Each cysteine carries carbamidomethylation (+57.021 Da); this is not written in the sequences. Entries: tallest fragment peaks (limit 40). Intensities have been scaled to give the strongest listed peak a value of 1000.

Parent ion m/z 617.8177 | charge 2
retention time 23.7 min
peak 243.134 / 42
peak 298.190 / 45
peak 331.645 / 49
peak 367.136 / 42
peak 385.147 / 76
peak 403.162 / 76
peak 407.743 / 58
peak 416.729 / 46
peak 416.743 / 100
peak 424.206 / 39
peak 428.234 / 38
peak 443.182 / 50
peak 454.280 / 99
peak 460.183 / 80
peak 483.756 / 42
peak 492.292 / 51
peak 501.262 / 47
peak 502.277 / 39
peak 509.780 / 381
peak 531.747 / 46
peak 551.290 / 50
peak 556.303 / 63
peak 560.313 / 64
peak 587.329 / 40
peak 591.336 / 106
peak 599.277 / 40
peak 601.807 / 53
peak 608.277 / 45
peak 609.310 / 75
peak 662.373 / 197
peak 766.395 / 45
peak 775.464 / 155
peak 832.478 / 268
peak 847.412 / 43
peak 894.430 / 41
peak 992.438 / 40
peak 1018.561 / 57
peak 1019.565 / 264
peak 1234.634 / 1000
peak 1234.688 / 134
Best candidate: DTWGIAHIHGK (prob. 99%)
PTMs: none
Theoretical neutral mass: 1233.6255 Da
Error: -3.7 ppm
Cleavages seen: 7 of 10
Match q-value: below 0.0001
From protein: Chitooligosaccharide deacetylase (CCNA_01180, A0A0H3C7H9)
Order not shown by the fragments: I8-K11
Fragment matches: 454.280: y4, 591.336: y5, 662.373: y6, 775.464: y7, 832.478: y8, 416.743: y8(2+), 1018.561: y9, 509.780: y9(2+), 560.313: y10(2+), 403.162: b3, 460.183: b4, 501.262: y9-NH3(2+), 385.147: b3-H2O, 609.310: precursor-NH3(2+), 1234.634: precursor

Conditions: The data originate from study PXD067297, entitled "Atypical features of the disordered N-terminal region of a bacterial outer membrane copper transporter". Biological source: Caulobacter vibrioides NA1000. Experimental condition: strain: NA1000; medium: PYE. The digestion used trypsin. Run on timsTOF Pro.